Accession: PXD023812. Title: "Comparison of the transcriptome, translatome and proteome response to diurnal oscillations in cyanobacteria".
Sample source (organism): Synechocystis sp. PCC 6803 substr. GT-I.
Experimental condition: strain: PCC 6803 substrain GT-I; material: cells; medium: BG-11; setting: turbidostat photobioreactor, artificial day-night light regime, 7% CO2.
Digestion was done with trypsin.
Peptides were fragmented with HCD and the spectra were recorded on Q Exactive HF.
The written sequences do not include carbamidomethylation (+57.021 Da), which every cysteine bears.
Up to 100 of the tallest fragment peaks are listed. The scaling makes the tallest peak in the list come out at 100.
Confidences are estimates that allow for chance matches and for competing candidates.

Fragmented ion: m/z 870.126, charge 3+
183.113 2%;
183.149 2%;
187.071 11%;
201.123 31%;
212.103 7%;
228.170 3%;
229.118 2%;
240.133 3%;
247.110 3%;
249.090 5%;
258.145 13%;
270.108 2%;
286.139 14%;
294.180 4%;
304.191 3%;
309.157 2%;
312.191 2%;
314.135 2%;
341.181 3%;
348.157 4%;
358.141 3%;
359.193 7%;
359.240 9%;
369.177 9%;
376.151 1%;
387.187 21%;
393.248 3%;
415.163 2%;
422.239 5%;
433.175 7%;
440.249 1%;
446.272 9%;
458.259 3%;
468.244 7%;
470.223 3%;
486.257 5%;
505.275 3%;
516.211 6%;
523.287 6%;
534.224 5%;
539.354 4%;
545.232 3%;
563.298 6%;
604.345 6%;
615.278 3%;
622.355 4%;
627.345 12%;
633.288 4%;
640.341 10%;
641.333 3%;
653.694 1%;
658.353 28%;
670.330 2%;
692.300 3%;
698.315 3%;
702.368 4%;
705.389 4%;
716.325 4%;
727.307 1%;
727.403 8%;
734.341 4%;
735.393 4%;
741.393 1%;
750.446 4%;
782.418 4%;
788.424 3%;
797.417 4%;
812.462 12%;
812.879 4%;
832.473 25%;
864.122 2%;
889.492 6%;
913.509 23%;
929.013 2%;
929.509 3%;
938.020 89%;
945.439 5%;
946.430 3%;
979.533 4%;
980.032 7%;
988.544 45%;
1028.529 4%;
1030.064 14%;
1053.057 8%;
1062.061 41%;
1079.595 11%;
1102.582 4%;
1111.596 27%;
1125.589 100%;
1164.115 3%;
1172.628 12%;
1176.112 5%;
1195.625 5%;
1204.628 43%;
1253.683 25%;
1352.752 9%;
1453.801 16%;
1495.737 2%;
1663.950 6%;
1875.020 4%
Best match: TVGEVM[Oxidation]TPNPITVKPDTPLQDAIR (confident, 99%)
Chemical formula: C113H190N30O38S
Bond coverage: 16 of 23
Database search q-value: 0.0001
Species: Synechocystis sp.
Observed mass: 2607.356 Da
Stretches of unproven order: T1-V2, P10-I11, P18-D21, A22-R24
Explained peaks: 1125.589 = y10+; 938.020 = y17++; 988.544 = y18++; 1204.628 = y22++; 1062.061 = y19++; 201.123 = b2+; 1111.596 = y20++; 1253.683 = y11+; 832.473 = y15++; 913.509 = y8+; 387.187 = b4+; 1453.801 = y13+; 286.139 = internal VGE; 1030.064 = y19-CH4SO++; 258.145 = b3+; 627.345 = y11++; 1172.628 = y22-CH4SO++; 812.462 = y7+; 187.071 = internal GE; 1079.595 = y20-CH4SO++; 369.177 = b4-H2O+; 359.240 = y3+; 1352.752 = y12+; 1053.057 = y19-H2O++; 727.403 = y13++; 433.175 = internal GEVM[Oxidation]; 468.244 = b5-H2O+; 212.103 = internal PN; 359.193 = a4+; 980.032 = y18-NH3++; 889.492 = y16++; 563.298 = y10++; 1663.950 = y15+; 523.287 = internal PNPIT; 422.239 = internal PNPI; 1176.112 = y21++; 1195.625 = y22-H2O++; 486.257 = b5+; 249.090 = internal M[Oxidation]T; 945.439 = b9+; 622.355 = internal PNPITV; 734.341 = b7+; 633.288 = b6+; 979.533 = y18-H2O++; 294.180 = internal PIT-H2O; 348.157 = internal VM[Oxidation]T; 539.354 = internal PITVK; 1102.582 = y20-H2O++; 1028.529 = y9+; 716.325 = b7-H2O+; 1875.020 = y17+; 458.259 = a5+; 247.110 = internal VM[Oxidation]; 929.509 = y17-NH3++; 615.278 = b6-H2O+; 341.181 = internal KPD; 358.141 = internal EVM[Oxidation]-H2O; 240.133 = b3-H2O+; 228.170 = internal VK; 864.122 = prec-H2O+++; 183.113 = b2-H2O+; 312.191 = internal PIT; 314.135 = internal PDT; 309.157 = internal PNP; 929.013 = y17-H2O++; 229.118 = internal EV; 440.249 = internal VKPD; 376.151 = internal EVM[Oxidation]